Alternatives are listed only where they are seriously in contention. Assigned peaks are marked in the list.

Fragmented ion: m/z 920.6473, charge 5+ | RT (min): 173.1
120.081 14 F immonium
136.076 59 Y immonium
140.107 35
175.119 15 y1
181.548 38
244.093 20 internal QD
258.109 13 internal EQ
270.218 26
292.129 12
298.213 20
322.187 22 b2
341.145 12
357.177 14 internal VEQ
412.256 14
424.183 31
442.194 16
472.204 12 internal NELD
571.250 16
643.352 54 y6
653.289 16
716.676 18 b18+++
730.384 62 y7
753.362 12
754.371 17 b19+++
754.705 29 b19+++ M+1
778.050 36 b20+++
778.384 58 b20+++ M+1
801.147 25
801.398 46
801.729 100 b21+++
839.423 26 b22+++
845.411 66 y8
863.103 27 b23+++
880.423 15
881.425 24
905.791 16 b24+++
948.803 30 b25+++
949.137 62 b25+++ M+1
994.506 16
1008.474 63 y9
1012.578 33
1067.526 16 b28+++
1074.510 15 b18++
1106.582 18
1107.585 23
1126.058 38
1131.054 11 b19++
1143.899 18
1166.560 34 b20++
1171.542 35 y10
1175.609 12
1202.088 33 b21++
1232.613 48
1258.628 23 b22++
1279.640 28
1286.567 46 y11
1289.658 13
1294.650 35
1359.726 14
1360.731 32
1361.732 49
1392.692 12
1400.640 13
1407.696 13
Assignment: (prop)-KHEAFESDLAAHQDRVEQIAAIAQELNELDYYDSPSVNAR
How sure: unlikely, 20%
Alternative assignments: K(prop)HEAFESDLAAHQDRVEQIAAIAQELNELDYYDSPSVNAR (unlikely, 15%)
Too few site-determining ions to place the modification firmly.

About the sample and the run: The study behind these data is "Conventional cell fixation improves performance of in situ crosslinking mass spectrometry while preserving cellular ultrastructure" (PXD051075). The study covers Escherichia coli and Homo sapiens. The sample: strain: A549; material: cells; treatment: no fixation; dose: 1 mM labeling reagent; time: 30 min labeling; medium: Ham's F-12K with 10% FBS. Protease: trypsin. Tandem mass spectra were obtained on Orbitrap Eclipse by means of HCD fragmentation.